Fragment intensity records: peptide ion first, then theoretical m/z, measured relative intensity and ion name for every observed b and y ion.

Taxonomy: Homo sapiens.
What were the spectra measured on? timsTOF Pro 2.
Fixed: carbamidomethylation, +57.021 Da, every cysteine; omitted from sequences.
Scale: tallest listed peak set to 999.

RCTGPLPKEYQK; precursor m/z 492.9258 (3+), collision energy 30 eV
396.716 933 y6++
475.208 925 b4
520.271 999 b9++
685.345 602 b6
695.372 521 y5
1039.535 220 b9

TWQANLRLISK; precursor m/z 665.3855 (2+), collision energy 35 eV
234.145 284 y2
288.134 329 b2
416.193 386 b3
460.313 288 y4
487.230 281 b4
616.414 332 y5
714.357 78 b6
729.498 278 y6
843.541 200 y7
870.458 135 b7
914.578 999 y8
983.542 169 b8
1042.637 579 y9
1096.626 250 b9
1183.658 224 b10
1228.716 210 y10

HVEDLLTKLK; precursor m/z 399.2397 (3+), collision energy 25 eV
237.135 344 b2
260.197 271 y2
366.177 556 b3
388.292 388 y3
481.204 875 b4
489.340 999 y4
594.288 322 b5
602.424 428 y5
830.535 307 y7

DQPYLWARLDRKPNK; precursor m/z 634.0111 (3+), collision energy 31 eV
244.093 297 b2
549.331 315 y9++
642.370 612 y10++
642.405 180 y5
698.912 198 y11++
707.865 513 b11++
780.444 378 y12++
803.372 240 b6
820.439 225 b13++
828.970 999 y13++

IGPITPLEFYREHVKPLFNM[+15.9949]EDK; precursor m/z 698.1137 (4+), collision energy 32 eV
482.297 215 b5
505.237 666 y8++
821.477 381 b8
912.413 381 y7
1009.466 833 y8
1154.575 999 y18++